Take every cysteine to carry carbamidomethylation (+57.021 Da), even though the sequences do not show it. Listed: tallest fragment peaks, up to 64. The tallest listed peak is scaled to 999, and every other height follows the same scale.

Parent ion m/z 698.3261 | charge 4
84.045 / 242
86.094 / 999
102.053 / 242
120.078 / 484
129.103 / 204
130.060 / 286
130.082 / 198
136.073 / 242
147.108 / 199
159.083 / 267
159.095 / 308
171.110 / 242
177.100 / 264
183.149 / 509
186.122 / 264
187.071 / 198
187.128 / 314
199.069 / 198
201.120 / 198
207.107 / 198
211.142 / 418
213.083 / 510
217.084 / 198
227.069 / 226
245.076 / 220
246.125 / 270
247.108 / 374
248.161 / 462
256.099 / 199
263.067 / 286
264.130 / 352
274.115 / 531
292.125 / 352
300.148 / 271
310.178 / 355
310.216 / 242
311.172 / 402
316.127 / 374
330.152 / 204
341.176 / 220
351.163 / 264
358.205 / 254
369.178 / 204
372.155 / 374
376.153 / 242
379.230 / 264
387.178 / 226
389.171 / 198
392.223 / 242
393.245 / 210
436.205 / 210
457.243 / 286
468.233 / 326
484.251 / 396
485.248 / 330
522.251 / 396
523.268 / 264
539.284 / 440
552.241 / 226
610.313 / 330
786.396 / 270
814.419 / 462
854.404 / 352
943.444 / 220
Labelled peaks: 248.161 [y2 +TK] | 539.284 [y4 +YQ] | 610.313 [y5 +A] | 814.419 [y7 +GF] | 943.444 [y8 +E] | 292.125 [b2 +QY] | 129.103 [y1-H2O] | 358.205 [y3-H2O] | 522.251 [y4-NH3] | 274.115 [b2-H2O] | 372.155 [b3-NH3] | 484.251 [b4-H2O] | 485.248 [b4-NH3] | 264.130 [a2] | 84.045 [immonium E-H2O] | 86.094 [immonium L/I] | 120.078 [immonium F] | 136.073 [immonium Y]
Sequences that fit:
- QYPIVSIEDGLDESDWEGFAYQTK, highly likely
Formula: C126H180N28O44; Monoisotopic mass: 2789.2708 Da; Mass error: +1.6 ppm; Matched intensity: 36%; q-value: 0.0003; Protein: Enolase (eno, A6TD53); Observed mass: 2789.275 Da; Stretches of unproven order: Q1-Y2, P3-W16, G18-F19, Y21-Q22, T23-K24

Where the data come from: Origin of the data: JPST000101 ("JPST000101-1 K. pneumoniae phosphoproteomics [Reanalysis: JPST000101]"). Organism(s): Klebsiella pneumoniae. Proteolysis: trypsin. Acquisition instrument: TripleTOF 5600.